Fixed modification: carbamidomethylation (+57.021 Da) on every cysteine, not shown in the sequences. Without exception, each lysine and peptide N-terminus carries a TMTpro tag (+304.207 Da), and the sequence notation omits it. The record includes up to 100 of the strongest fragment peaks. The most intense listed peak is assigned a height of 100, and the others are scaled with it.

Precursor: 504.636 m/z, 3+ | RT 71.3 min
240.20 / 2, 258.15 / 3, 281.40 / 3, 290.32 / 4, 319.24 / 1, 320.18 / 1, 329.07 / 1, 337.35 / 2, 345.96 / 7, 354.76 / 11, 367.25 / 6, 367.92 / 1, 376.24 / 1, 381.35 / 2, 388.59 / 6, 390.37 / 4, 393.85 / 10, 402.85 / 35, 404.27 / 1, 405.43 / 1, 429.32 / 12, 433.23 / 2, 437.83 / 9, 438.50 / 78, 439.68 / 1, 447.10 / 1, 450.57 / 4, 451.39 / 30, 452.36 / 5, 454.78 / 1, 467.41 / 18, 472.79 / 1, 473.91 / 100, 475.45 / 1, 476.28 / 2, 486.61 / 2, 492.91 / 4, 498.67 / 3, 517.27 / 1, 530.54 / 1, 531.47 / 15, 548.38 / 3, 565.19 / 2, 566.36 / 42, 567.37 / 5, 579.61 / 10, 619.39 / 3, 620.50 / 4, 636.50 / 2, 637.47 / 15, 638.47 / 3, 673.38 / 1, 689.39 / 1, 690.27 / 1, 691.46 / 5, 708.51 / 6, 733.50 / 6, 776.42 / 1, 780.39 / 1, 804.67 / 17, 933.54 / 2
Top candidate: DSILAAADK
How sure: very high, 99%
Theoretical neutral mass: 1510.8852 Da
Intensity explained: 80%
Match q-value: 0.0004
Protein: Kynurenine/alpha-aminoadipate aminotransferase, mitochondrial (Aadat, Q9WVM8)
Residues: 331-339
Protein's organism: Mus musculus
Interpreted peaks: b7++ at 473.91 | b6++ at 438.50 | y2 at 566.36 | b5++ at 402.85 | y1 at 451.39 | b5 at 804.67 | y3 at 637.47 | b8++ at 531.47 | b6-H2O++ at 429.32 | y4++ at 354.76 | b5-H2O++ at 393.85 | y6-H2O++ at 437.83 | b4 at 733.50 | b4++ at 367.25 | y4 at 708.51 | y2 M+1 at 567.37 | y4-NH3 at 691.46 | y1 M+1 at 452.36 | y5++ at 390.37 | y2-H2O at 548.38 | y3-H2O at 619.39 | y3 M+1 at 638.47

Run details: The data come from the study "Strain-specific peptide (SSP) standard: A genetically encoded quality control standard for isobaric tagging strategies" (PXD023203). The sample was sourced from Mus musculus. The sample: material: liver; mixed channels: liver from 8 mouse strains (129S1/SvImJ, A/J, C57BL/6J, CAST/EiJ, NOD/ShiLtJ, NZO/HlLtJ, PWK/PhJ, WSB/EiJ). Digestion enzyme: trypsin. Run on Orbitrap Eclipse, fragmented with CID. Fragments were measured at unit resolution, so match them within 0.5 m/z.